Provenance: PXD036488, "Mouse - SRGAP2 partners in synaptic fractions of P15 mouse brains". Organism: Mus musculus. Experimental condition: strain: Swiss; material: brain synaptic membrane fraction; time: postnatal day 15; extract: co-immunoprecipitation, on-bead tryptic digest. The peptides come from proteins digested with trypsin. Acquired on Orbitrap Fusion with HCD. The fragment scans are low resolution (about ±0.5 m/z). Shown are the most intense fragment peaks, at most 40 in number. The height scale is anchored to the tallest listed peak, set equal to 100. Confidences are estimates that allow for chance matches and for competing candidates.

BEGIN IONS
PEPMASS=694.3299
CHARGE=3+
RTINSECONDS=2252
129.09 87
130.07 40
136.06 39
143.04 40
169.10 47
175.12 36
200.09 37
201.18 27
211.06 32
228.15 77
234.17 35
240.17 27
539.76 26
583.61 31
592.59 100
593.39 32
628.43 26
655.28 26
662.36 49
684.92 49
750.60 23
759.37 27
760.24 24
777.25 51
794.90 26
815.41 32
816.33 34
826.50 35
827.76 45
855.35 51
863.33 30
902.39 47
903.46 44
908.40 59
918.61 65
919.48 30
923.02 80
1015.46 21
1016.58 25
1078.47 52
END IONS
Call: VQQATTENMGLMDNWKSK, probability 90%
Modifications: none; Monoisotopic mass: 2079.9718 Da; Precursor error: -1.9 ppm; Matched intensity: 36%; Cleavages seen: 7 of 17; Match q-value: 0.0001; Precursor neutral mass: 2079.968 Da
Peak assignments: y1-H2O+ (129.09), a2+ (200.09), b2-NH3+ (211.06), b2+ (228.15), y2+ (234.17), y9++ (539.76), y5+ (662.36), y6-H2O+ (759.37), y13++ or y6+ (777.25), y14++ (827.76), y15++ (863.33), y7+ (908.40), y9+ (1078.47)